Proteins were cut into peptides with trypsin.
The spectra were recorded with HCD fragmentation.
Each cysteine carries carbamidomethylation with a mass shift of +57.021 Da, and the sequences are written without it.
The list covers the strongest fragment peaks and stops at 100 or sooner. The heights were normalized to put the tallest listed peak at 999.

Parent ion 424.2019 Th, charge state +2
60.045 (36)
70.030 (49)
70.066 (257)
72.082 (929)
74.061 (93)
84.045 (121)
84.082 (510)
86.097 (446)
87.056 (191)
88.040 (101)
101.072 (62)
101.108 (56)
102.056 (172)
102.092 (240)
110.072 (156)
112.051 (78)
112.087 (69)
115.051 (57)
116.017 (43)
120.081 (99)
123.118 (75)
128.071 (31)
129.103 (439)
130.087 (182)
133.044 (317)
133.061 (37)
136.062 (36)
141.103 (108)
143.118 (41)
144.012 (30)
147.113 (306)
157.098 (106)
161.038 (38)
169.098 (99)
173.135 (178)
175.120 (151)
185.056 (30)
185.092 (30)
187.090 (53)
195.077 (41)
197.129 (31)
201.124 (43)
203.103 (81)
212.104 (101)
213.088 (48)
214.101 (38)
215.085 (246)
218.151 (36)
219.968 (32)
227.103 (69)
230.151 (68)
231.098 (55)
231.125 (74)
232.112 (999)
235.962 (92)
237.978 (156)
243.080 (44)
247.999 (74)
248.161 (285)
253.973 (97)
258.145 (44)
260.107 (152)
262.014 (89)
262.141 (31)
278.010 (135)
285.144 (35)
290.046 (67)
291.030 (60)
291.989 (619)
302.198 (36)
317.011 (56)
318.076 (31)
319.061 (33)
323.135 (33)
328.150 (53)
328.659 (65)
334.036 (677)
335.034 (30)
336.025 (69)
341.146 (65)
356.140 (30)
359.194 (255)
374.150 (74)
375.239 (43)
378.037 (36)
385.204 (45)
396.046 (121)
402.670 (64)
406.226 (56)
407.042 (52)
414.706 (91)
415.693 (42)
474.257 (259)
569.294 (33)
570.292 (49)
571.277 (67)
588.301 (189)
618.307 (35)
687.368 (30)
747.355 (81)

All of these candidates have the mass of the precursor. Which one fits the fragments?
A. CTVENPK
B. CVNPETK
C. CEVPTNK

(B)

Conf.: firm
Fragment ions:
* 70.066 = P immonium
* 72.082 = V immonium
* 74.061 = T immonium
* 84.045 = E-H2O immonium
* 84.082 = K-NH3 immonium
* 87.056 = N immonium
* 101.108 = K immonium
* 102.056 = E immonium
* 129.103 = y1-H2O
* 130.087 = y1-NH3
* 133.044 = a1
* 147.113 = y1
* 230.151 = y2-H2O
* 232.112 = a2
* 248.161 = y2
* 260.107 = b2
* 323.135 = int NPE-H2O
* 328.150 = int PET
* 341.146 = int NPE
* 356.140 = b3-H2O
* 359.194 = y3-H2O
* 374.150 = b3
* 415.693 = precursor-NH3^2
* 474.257 = y4
* 570.292 = y5-H2O
* 571.277 = y5-NH3
* 588.301 = y5
* 687.368 = y6